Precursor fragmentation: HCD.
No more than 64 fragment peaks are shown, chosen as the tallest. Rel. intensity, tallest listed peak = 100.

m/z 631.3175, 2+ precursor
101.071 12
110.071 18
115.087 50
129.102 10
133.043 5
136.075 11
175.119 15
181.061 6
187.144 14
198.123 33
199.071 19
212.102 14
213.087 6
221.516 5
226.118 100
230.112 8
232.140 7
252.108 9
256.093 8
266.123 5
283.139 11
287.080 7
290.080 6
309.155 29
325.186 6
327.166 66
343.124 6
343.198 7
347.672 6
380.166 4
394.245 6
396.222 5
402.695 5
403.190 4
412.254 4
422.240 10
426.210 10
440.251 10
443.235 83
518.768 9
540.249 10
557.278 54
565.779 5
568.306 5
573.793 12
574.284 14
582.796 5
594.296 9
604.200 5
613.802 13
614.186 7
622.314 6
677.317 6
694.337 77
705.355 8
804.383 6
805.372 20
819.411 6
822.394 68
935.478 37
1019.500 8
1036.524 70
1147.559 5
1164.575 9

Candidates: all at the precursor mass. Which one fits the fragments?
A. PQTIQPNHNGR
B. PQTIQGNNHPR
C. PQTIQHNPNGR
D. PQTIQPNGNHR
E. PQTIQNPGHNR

C, sequence PQTIQHNPNGR. Counting the matched b and y ions gives 14 for A, 13 for B, 17 for C, 13 for D and 13 for E.

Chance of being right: 90%
Ion assignments: 226.118 is b2+, 443.235 is y4+, 694.337 is y6+, 1036.524 is y9+, 822.394 is y7+, 327.166 is b3+, 557.278 is y5+, 935.478 is y8+, 198.123 is a2+, 309.155 is b3-H2O+, 805.372 is y7-NH3+, 110.071 is Imm-H, 175.119 is y1+, 212.102 is internal NP, 574.284 is y10-NH3++, 101.071 is Imm-Q, 573.793 is y10-H2O++, 426.210 is y4-NH3+, 540.249 is y5-NH3+, 422.240 is b4-H2O+, 440.251 is b4+, 252.108 is internal HN, 518.768 is y9++, 1164.575 is y10+, 1019.500 is y9-NH3+, 230.112 is internal QT, 232.140 is y2+, 343.198 is internal QTI, 622.314 is prec-H2O++, 347.672 is y6++, 819.411 is b7+, 325.186 is internal QTI-H2O, 266.123 is internal QH, 582.796 is y10++, 1147.559 is y10-NH3+, 568.306 is b5+, 380.166 is internal QHN, 403.190 is y7-NH3++, 412.254 is a4+